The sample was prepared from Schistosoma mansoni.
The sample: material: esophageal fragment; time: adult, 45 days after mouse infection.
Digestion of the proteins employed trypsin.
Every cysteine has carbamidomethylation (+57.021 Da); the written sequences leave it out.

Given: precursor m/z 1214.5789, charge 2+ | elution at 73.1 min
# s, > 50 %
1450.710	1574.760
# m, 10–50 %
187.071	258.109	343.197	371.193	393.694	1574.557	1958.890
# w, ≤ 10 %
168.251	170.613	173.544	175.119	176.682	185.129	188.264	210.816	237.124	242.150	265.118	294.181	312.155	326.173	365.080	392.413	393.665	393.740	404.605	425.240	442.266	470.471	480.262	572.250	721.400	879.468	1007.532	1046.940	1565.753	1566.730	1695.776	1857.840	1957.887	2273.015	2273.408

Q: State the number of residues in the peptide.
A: The peptide has 21 residues.

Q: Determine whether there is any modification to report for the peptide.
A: No.

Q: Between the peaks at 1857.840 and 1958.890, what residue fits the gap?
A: That is a gap of 101.050, so it matches threonine (T) (residue mass 101.048).

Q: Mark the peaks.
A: y2 +FK 294.181; y3 +W 480.262; y5 +IQ 721.400; y7 +SA 879.468; y8 +Q 1007.532; y12 1450.710; y13 +D 1565.753; y15 +YE 1857.840; y16 +T 1958.890; b2 +GE 187.071; b3 +A 258.109; b4 +L 371.193; a4 343.197; AL internal 185.129; TY-28 internal 237.124; IQ internal 242.150; TY internal 265.118; PSCVQ internal 572.250

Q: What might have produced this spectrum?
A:
* GEALVTYEDPSCVQSAIQWFK - 0.99